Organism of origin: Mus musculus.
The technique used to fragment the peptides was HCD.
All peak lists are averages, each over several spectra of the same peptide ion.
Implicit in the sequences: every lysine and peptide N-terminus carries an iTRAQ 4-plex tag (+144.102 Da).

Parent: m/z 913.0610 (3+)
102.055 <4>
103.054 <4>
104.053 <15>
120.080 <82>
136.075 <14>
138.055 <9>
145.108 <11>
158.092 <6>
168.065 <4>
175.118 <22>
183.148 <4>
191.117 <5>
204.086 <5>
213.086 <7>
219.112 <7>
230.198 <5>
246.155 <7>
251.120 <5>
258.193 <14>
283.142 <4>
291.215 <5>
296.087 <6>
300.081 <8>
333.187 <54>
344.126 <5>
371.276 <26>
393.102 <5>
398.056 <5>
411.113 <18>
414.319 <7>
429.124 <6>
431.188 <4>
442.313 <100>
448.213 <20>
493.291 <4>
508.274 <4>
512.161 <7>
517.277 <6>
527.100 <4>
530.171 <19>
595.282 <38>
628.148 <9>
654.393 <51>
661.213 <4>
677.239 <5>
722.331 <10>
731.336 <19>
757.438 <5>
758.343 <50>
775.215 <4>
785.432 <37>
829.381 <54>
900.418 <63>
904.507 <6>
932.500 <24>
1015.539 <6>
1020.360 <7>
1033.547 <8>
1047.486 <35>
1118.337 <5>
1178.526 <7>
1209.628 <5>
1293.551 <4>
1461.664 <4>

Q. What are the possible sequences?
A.
1) ILAPDMFTES[+79.9663]DDMFAAYFDSAR [95%]

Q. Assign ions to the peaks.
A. 102.055 (imm E), 104.053 (imm M), 120.080 (imm F), 136.075 (imm Y), 145.108 (intact tag), 158.092 (y1-NH3), 175.118 (y1), 191.117 (int FA-CO), 213.086 (int PD), 219.112 (int FA), 230.198 (a1), 246.155 (y2), 258.193 (b1), 333.187 (y3), 344.126 (int PDM), 371.276 (b2), 398.056 (int S[+79.9663]DD), 414.319 (a3), 431.188 (y4-NH3), 442.313 (b3), 448.213 (y4), 527.100 (int ES[+79.9663]DD), 595.282 (y5), 654.393 (b5), 757.438 (a6), 758.343 (y6), 785.432 (b6), 829.381 (y7), 900.418 (y8), 904.507 (a7), 932.500 (b7), 1015.539 (b8-H2O), 1033.547 (b8), 1047.486 (y9), 1178.526 (y10), 1293.551 (y11), 1461.664 (b12-H3PO4)

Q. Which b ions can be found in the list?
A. b1, b2, b3, b5, b6, b7 and b8.

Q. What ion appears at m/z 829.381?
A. That's y7 at m/z 829.381, in other words the last 7 residues (AYFDSAR), charge 1+.

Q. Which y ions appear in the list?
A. y1, y2, y3, y4, y5, y6, y7, y8, y9, y10 and y11.